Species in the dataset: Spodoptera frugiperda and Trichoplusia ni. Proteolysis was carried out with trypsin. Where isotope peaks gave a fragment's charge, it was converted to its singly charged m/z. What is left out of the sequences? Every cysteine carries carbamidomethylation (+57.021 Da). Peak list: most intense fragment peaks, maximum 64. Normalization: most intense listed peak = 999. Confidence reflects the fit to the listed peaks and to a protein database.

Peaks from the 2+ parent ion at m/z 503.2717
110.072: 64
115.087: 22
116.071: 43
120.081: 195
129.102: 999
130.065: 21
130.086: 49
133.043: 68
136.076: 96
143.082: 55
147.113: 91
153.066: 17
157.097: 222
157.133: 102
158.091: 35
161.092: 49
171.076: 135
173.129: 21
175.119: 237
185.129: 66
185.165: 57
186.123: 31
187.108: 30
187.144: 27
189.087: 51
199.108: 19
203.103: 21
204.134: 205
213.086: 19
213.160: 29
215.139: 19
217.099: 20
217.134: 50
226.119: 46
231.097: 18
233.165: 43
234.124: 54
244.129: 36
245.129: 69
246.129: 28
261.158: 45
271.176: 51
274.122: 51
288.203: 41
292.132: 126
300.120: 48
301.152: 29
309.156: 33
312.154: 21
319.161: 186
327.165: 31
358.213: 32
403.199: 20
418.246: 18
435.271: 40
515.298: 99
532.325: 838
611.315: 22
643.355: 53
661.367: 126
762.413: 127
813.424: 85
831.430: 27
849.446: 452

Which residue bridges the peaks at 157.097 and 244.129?
Spacing 87.032 -> serine (S), residue mass 87.032.

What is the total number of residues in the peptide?
Its length is 9 residues.

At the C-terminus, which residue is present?
R, that is, arginine.

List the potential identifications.
1. GVSTEPFLR	secure

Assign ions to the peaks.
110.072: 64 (?)
115.087: 22 (?)
116.071: 43 (?)
120.081: 195 (imm(F))
129.102: 999 (a2)
130.065: 21 (?)
130.086: 49 (?)
133.043: 68 (?)
136.076: 96 (?)
143.082: 55 (?)
147.113: 91 (?)
153.066: 17 (?)
157.097: 222 (b2)
157.133: 102 (?)
158.091: 35 (y1-NH3)
161.092: 49 (internal ST-CO)
171.076: 135 (internal ST-H2O)
173.129: 21 (?)
175.119: 237 (y1)
185.129: 66 (?)
185.165: 57 (?)
186.123: 31 (?)
187.108: 30 (internal VS)
187.144: 27 (?)
189.087: 51 (internal ST)
199.108: 19 (?)
203.103: 21 (internal TE-CO)
204.134: 205 (?)
213.086: 19 (internal TE-H2O)
213.160: 29 (?)
215.139: 19 (?)
217.099: 20 (?)
217.134: 50 (internal PF-CO)
226.119: 46 (b3-H2O)
231.097: 18 (internal TE)
233.165: 43 (internal FL-CO)
234.124: 54 (?)
244.129: 36 (b3)
245.129: 69 (internal PF)
246.129: 28 (?)
261.158: 45 (internal FL)
271.176: 51 (y2-NH3)
274.122: 51 (?)
288.203: 41 (y2)
292.132: 126 (?)
300.120: 48 (?)
301.152: 29 (?)
309.156: 33 (?)
312.154: 21 (?)
319.161: 186 (?)
327.165: 31 (b4-H2O)
358.213: 32 (internal PFL)
403.199: 20 (?)
418.246: 18 (y3-NH3)
435.271: 40 (y3)
515.298: 99 (y4-NH3)
532.325: 838 (y4)
611.315: 22 (?)
643.355: 53 (y5-H2O)
661.367: 126 (y5)
762.413: 127 (y6)
813.424: 85 (?)
831.430: 27 (b8)
849.446: 452 (y7)

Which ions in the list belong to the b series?
b2, b3 and b8.